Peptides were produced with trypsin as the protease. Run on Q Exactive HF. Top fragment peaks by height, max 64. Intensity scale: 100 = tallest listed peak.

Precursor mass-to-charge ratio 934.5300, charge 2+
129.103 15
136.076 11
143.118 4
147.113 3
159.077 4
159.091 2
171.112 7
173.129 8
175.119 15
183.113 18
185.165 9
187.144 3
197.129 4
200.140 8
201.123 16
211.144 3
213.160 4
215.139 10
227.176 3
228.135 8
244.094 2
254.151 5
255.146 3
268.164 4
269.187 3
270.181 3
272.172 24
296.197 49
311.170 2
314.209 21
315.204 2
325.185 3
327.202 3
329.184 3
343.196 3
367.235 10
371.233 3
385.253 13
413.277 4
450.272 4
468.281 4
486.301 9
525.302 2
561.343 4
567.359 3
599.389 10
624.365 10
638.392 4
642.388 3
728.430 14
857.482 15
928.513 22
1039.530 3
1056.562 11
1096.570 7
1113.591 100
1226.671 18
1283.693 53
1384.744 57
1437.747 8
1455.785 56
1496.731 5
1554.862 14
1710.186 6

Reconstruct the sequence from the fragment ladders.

The precursor has m/z 934.5300 and charge 2+, which gives a neutral mass of 1867.045 Da.

y series (read from the C-terminus; start 19.018, water plus a proton):
y1 175.119: +156.101 = R
y2 272.172: +97.053 = P
y3 385.253: +113.081 = L/I
y4 486.301: +101.048 = T
y5 599.389: +113.088 = L/I
y6 728.430: +129.041 = E
y7 857.482: +129.052 = E
y8 928.513: +71.031 = A
y9 1056.562: +128.049 = Q
y10 1113.591: +57.029 = G
y11 1226.671: +113.080 = L/I
y12 1283.693: +57.022 = G
y13 1384.744: +101.051 = T
y14 1455.785: +71.041 = A
y15 1554.862: +99.077 = V
Going from the last y ion to the whole peptide (MH+): 313.19 = a gap of unknown composition

b ladder, starting at 1.007 for a proton, read from the N-terminus:
b2 201.123: +200.116 = possibly L/I + S, or T + V (order not shown)
b3 314.209: +113.086 = L/I
b4 413.277: +99.068 = V
b? 642.388: +229.111 = possibly Q + T (order not shown)

Sequence with mass gaps: [200.116]LVATGLGQAEELTLPR. Mass does not tell L from I, so L stands for either.

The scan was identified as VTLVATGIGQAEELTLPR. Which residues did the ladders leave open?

The gap of 200.116 is VT, calculated 200.116.
The whole peptide comes to 1867.041 Da, against 1867.045 measured.

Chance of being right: 99%
Ions assigned:
internal VA-CO: 143.118
internal TG: 159.077
internal VA: 171.112
a2: 173.129
y1: 175.119
b2-H2O: 183.113
internal LV-CO: 185.165
internal TL-CO: 187.144
internal TL-H2O: 197.129
b2: 201.123
internal LP: 211.144
internal LV: 213.160
internal TL: 215.139
internal GIG: 228.135
y2-NH3: 255.146
y2: 272.172
b3-H2O: 296.197
b3: 314.209
internal VATG: 329.184
internal ATGI: 343.196
y3: 385.253
b4: 413.277
y4: 486.301
b6-H2O: 567.359
y5: 599.389
b7-H2O: 624.365
b7: 642.388
y6: 728.430
y7: 857.482
y8: 928.513
y9-NH3: 1039.530
y9: 1056.562
y10-NH3: 1096.570
y10: 1113.591
y11: 1226.671
y12: 1283.693
y13: 1384.744
y14-H2O: 1437.747
y14: 1455.785
y15: 1554.862